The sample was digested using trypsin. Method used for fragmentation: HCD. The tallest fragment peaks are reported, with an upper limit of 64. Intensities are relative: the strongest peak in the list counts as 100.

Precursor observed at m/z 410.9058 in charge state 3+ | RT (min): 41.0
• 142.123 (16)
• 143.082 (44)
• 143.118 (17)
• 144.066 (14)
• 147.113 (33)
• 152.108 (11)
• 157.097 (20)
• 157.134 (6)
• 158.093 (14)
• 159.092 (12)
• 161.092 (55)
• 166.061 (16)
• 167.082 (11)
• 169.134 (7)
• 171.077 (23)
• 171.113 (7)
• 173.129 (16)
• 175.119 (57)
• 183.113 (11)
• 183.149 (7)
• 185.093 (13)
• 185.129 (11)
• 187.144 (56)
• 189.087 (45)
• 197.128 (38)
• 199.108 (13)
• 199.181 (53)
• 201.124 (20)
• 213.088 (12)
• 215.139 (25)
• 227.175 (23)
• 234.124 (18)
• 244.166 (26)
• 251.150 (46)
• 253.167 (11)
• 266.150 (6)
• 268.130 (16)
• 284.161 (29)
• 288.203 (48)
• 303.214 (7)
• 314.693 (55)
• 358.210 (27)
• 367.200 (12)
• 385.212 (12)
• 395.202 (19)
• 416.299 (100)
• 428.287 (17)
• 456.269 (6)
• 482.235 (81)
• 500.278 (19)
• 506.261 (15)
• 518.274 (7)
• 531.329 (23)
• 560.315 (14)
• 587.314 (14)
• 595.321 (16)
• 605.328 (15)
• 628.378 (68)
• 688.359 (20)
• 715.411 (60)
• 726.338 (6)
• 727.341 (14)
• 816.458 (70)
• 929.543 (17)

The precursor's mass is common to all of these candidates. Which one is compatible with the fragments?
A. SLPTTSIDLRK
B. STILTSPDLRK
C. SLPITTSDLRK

B (STILTSPDLRK). How many b and y ions does each candidate match? 8 for A, 11 for B and 6 for C.

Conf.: 0.99
Fragment matches:
416.299,y3
816.458,y7
628.378,y5
715.411,y6
161.092,a2
314.693,y5++
189.087,b2
147.113,y1
284.161,b3-H2O
358.210,y6++
531.329,y4
171.077,b2-H2O
929.543,y8
303.214,y2
456.269,y8-H2O++